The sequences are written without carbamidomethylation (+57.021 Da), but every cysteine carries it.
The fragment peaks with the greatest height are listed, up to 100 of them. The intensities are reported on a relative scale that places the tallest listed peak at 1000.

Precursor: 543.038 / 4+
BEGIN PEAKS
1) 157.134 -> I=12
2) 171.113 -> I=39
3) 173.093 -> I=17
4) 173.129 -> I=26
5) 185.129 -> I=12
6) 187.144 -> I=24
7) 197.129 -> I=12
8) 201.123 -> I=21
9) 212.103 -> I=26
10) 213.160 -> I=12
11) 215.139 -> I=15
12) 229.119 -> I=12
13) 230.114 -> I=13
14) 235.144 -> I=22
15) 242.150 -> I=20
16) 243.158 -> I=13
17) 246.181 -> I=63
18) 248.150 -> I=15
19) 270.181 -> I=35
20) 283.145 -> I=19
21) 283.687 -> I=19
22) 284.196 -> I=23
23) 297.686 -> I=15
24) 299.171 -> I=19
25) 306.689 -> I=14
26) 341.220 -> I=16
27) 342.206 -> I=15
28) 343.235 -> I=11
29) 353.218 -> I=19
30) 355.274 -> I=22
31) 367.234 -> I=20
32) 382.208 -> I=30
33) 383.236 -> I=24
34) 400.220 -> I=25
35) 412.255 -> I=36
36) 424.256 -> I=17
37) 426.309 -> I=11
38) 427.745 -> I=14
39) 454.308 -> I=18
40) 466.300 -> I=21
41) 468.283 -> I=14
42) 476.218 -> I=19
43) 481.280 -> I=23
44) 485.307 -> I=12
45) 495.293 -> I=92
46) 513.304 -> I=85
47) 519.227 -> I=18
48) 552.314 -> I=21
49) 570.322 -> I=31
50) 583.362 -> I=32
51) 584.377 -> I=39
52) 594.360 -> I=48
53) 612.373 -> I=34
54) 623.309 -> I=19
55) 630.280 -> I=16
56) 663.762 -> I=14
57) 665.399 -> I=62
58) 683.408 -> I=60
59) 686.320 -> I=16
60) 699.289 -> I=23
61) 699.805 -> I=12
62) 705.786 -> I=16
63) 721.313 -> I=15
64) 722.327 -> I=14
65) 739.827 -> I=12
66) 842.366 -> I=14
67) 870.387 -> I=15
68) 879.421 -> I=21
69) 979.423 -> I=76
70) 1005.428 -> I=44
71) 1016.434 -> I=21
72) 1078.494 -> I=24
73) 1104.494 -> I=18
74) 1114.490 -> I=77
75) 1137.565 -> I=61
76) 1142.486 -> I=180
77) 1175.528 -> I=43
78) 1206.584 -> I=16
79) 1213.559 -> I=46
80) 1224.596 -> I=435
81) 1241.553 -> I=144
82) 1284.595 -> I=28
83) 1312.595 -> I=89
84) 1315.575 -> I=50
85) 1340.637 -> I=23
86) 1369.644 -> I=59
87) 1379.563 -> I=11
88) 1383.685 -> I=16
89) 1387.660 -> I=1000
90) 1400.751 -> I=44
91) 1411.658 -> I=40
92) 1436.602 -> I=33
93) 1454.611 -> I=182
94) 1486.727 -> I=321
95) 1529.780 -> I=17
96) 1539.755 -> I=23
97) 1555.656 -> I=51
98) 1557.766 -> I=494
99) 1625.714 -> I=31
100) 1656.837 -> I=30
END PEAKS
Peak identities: 171.113 is b(2), 173.129 is int(TV-CO), 201.123 is int(TV), 212.103 is int(QT-H2O), 230.114 is int(QT), 242.150 is int(IQ), 246.181 is y(2), 270.181 is int(VAV), 284.196 is b(3), 299.171 is int(GIQ), 383.236 is y(3), 400.220 is int(GIQT), 412.255 is b(4), 427.745 is y(7) 2+, 485.307 is a(5), 495.293 is b(5)-H2O, 513.304 is b(5), 583.362 is y(5), 584.377 is a(6), 594.360 is b(6)-H2O, 612.373 is b(6), 665.399 is b(7)-H2O, 683.408 is b(7), 1137.565 is y(10), 1206.584 is y(11)-H2O, 1224.596 is y(11), 1369.644 is y(12)-H2O, 1387.660 is y(12), 1486.727 is y(13), 1539.755 is y(14)-H2O, 1557.766 is y(14), 1656.837 is y(15)
Matches:
1) LGIQTVAVYSD[Dehydrated]ADRDSLHVK (low, 40%)
2) LGIQTVAVYSDAD[Dehydrated]RDSLHVK (low, 40%)
3) LGIQTVAVYSDADRD[Dehydrated]SLHVK (very low, 5%)
The site of the modification is ambiguous.
Observed mass: 2168.123 Da

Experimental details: Sample species: Arabidopsis thaliana. The sample: strain: Col-0; material: root; treatment: biotin 150 µM, 1 h; extract: streptavidin pull-down of biotinylated proteins. Digestion was done with trypsin. Data were collected on Q Exactive HF. Peaks come from MaxQuant's processed lists, in which most multiply charged fragments are given as 1+.